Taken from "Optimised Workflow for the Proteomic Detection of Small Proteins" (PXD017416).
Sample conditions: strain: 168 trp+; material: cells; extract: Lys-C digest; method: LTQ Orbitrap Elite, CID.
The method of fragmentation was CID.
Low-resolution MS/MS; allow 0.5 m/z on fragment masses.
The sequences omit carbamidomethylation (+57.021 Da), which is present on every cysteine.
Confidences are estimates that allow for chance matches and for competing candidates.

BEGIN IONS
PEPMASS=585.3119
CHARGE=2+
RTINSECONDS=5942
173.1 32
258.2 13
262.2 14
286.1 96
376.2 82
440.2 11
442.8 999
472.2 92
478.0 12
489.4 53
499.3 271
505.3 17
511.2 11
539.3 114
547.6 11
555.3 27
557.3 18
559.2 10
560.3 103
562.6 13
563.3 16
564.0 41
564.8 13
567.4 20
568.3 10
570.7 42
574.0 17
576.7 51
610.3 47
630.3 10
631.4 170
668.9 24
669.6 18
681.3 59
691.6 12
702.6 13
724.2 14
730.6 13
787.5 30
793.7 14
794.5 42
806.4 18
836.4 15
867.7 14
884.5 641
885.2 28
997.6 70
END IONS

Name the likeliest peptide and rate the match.
[Carbamyl]-ELPGVAALNDK
Confidence: 0.90
Other possibilities: none found

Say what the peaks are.
173.1: b1, 286.1: b2, 376.2: y3, 442.8: y9++, 472.2: y4-NH3, 489.4: y4, 499.3: y10++, 539.3: b5, 560.3: y5, 610.3: b6, 631.4: y6, 681.3: b7, 787.5: y8, 794.5: b8, 884.5: y9, 997.6: y10

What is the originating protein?
Phosphoglycerate kinase (pgk, P40924), residues 384 to 394.

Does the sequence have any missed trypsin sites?
The peptide contains none.

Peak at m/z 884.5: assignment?
m/z 884.5 is identified as y9, representing the last 9 residues (PGVAALNDK), charge 1+.